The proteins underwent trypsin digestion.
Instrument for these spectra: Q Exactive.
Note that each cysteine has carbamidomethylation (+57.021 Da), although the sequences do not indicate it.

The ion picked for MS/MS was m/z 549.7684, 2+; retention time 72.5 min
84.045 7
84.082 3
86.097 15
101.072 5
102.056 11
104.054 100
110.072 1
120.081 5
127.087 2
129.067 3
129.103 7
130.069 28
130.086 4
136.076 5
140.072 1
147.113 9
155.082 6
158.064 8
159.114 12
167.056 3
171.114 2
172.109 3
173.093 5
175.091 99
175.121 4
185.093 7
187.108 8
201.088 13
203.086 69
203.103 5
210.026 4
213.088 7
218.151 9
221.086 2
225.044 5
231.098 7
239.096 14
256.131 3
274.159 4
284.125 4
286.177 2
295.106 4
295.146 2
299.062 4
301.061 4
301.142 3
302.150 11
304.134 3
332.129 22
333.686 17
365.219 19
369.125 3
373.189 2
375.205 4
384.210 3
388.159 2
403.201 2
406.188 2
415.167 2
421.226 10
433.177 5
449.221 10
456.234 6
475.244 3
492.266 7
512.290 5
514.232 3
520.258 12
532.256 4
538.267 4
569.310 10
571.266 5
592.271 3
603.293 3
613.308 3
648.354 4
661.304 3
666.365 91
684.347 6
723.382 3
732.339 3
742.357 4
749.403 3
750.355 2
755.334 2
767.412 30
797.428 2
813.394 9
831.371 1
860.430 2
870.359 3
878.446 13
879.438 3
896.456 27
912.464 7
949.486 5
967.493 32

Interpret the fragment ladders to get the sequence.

The precursor, m/z 549.7684 with charge state 2+, has neutral mass 1097.522 Da.

Take water plus a proton (19.018) as the start and read the y series from the C-terminus:
y1 147.113: +128.095 = K
y2 218.151: +71.038 = A
y3 365.219: +147.068 = F
y4 512.290: +147.071 = F
y5 569.310: +57.020 = G
y6 666.365: +97.055 = P
y7 767.412: +101.047 = T
y8 896.456: +129.044 = E
y9 967.493: +71.037 = A
Spacing between the final y ion and MH+: 131.04 = M

b fragments, read from the N-terminus, starting with one proton (1.007):
b2 203.086: +202.079 = a gap that fits A + M, or D + S, or T + T (order open)
b3 332.129: +129.043 = E
b4 433.177: +101.048 = T

Matched to MAETPGFFAK, 1097.522 Da calc.

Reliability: very strong, 99%
Peaks accounted for: 84.045 E-H2O immonium; 84.082 K-NH3 immonium; 102.056 E immonium; 104.054 M immonium; 120.081 F immonium; 127.087 int. PG-CO; 129.103 y1-H2O; 130.086 y1-NH3; 147.113 y1; 155.082 int. PG; 173.093 int. AE-CO; 175.091 a2; 201.088 int. AE; 203.086 b2; 203.103 int. ET-CO; 213.088 int. ET-H2O; 218.151 y2; 231.098 int. ET; 256.131 int. TPG; 295.146 int. FF; 302.150 int. PGF; 304.134 a3; 332.129 b3; 333.686 y6²⁺; 365.219 y3; 375.205 y7-H2O²⁺; 384.210 y7²⁺; 403.201 int. TPGF; 415.167 b4-H2O; 433.177 b4; 449.221 int. PGFF; 475.244 y9-H2O²⁺; 512.290 y4; 520.258 int. PGFFA; 569.310 y5; 666.365 y6; 749.403 y7-H2O; 767.412 y7; 878.446 y8-H2O; 896.456 y8; 949.486 y9-H2O; 967.493 y9
Probable second peptide in the scan: GAVDYWACR, charge 2, m/z 549.25; its peaks: 129.067 b2; 175.121 y1; 406.188 y3; 592.271 y4; 755.334 y5; 870.359 y6